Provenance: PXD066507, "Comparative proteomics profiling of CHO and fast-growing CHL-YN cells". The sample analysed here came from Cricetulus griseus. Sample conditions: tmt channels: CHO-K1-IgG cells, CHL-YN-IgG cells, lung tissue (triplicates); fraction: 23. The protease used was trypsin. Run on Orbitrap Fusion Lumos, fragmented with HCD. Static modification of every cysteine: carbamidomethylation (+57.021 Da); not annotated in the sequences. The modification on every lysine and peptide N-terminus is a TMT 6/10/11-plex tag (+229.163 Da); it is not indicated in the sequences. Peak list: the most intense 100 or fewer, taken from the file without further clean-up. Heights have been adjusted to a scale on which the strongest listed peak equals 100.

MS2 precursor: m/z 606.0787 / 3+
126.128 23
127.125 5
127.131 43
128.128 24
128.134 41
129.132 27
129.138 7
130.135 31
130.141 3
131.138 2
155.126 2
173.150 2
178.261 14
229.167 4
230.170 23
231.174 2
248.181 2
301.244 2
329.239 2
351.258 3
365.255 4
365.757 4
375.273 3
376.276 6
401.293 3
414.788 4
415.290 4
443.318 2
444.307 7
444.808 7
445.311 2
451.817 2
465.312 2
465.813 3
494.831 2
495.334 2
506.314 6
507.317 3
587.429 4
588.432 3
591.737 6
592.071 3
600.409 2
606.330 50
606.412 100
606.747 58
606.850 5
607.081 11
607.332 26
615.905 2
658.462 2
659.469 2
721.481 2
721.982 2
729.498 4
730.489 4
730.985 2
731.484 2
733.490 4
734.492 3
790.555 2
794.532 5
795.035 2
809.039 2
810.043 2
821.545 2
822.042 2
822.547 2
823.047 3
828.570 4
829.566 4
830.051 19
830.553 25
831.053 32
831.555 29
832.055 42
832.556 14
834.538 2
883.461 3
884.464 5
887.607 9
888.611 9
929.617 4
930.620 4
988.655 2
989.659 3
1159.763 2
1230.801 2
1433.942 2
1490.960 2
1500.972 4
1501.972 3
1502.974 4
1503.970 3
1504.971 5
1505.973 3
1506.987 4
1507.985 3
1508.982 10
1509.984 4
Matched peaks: 376.276: y1, 790.555: y3, 887.607: y4, 444.307: y4++, 988.655: y5, 494.831: y5++, 587.429: b1, 658.462: b2, 729.498: b3, 365.255: b3++, 828.570: b4, 414.788: b4++, 929.617: b5, 465.312: b5++, 230.170: intact tag, 126.128: reporter, 127.125: reporter, 127.131: reporter, 128.128: reporter, 128.134: reporter, 129.132: reporter, 129.138: reporter, 130.135: reporter, 130.141: reporter, 131.138: reporter, 231.174: intact tag 13C, 444.808: y4++ 13C, 445.311: y4++ 13C2, 495.334: y5++ 13C, 588.432: b1 13C, 888.611: y4 13C, 930.620: b5 13C
Ranked matches:
#1 KAAVTPGKK	99%
Mods: only the fixed ones | Explained intensity: 35% | Neutral mass: 1815.214 Da